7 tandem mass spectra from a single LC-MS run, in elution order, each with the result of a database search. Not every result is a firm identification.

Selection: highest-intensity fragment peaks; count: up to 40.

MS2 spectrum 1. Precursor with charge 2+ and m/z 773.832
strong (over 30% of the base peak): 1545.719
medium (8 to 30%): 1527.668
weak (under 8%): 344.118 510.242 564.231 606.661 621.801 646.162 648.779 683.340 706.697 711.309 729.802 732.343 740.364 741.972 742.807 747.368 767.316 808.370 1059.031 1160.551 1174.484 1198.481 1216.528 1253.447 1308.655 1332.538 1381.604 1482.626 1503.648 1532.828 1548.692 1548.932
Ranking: no peptide assigned

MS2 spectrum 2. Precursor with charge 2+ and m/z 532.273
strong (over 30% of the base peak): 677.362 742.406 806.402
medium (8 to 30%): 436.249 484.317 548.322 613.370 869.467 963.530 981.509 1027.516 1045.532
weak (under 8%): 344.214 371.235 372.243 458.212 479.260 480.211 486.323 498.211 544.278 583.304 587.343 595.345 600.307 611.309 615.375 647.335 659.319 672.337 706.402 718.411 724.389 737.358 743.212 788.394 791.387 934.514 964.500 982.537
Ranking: no peptide assigned

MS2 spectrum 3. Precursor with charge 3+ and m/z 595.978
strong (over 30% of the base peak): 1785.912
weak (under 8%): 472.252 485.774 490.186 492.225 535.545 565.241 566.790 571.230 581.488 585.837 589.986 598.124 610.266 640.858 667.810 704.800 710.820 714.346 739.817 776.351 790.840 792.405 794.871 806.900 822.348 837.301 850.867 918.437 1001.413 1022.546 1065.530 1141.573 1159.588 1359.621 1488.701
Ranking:
#1 RRANENSNIQVLSER | low
Annotated peaks:
- 1159.59: y10
- 806.90: y14-NH3++
- 589.99: parent-H2O+++

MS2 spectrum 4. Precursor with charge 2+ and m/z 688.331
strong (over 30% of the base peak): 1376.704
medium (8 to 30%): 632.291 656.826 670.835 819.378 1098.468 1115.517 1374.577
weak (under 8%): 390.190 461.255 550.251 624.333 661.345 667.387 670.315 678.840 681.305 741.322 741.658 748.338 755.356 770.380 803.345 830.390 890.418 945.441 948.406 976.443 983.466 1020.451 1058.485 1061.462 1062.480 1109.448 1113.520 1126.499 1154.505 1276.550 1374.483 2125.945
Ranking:
#1 M[+15.9949]LPQAATEDDIR | moderate
Annotated peaks:
- 748.34: y6
- 819.38: y7
- 890.42: y8
- 1115.52: y10

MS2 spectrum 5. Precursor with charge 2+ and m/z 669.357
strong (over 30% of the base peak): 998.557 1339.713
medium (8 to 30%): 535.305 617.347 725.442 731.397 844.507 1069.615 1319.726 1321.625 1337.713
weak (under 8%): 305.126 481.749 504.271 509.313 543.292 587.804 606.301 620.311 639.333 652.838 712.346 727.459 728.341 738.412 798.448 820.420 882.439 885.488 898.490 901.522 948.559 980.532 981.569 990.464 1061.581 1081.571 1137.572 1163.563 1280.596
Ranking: no reliable match

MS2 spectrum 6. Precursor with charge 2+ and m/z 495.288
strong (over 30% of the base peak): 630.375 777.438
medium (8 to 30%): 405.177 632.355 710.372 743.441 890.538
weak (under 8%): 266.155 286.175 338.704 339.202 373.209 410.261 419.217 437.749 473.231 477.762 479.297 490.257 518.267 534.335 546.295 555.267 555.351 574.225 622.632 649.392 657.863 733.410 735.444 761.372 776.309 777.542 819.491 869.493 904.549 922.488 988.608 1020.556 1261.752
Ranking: no confident match

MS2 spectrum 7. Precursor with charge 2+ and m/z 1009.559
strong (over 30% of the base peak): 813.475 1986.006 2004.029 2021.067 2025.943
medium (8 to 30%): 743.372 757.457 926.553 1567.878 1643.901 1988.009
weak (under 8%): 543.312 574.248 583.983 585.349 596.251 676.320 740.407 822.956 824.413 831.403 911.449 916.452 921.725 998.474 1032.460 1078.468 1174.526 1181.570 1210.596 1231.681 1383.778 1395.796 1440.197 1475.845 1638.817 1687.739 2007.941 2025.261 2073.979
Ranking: unassigned

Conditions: The sample was sourced from Homo sapiens. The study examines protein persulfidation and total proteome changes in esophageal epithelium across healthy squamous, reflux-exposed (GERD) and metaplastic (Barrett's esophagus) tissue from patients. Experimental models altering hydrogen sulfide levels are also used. The sample: material: esophageal biopsy. The digest was prepared with trypsin. Measured on timsTOF Pro 2.